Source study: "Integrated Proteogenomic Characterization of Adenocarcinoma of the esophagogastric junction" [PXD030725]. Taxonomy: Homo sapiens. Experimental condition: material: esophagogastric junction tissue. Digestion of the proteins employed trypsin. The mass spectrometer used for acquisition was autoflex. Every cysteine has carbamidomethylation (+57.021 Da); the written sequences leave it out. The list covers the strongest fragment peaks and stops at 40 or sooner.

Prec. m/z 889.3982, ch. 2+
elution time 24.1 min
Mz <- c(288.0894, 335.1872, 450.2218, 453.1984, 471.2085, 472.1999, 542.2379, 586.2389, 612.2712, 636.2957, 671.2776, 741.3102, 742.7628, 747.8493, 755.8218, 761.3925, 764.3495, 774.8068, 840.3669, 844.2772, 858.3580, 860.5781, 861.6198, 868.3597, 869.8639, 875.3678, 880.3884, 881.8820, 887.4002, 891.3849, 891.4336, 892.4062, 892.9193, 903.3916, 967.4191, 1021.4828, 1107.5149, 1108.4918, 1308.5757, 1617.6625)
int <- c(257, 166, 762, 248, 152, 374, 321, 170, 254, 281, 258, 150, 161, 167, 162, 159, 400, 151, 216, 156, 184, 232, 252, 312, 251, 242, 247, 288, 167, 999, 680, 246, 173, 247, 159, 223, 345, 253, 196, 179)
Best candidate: (+26.02)-VSEEAESQQQWDTSK, probability 85%
Modified residues: an acetaldehyde adduct on the N-terminus; Precursor error: +0.9 ppm; Bonds covered: 8 of 14; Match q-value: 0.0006; Neutral mass: 1776.782 Da; Stretches of unproven order: V1-E4, S7-Q8, T13-K15
Annotated peaks: y3 = 335.1872; y4 = 450.2218; b4-H2O = 453.1984; b4 = 471.2085; b5 = 542.2379; y5 = 636.2957; b6 = 671.2776; y6 = 764.3495; y13-NH3^2 = 774.8068; b8-H2O = 868.3597; y7-NH3 = 875.3678; precursor-H2O^2 = 880.3884; y7 = 892.4062; y9 = 1107.5149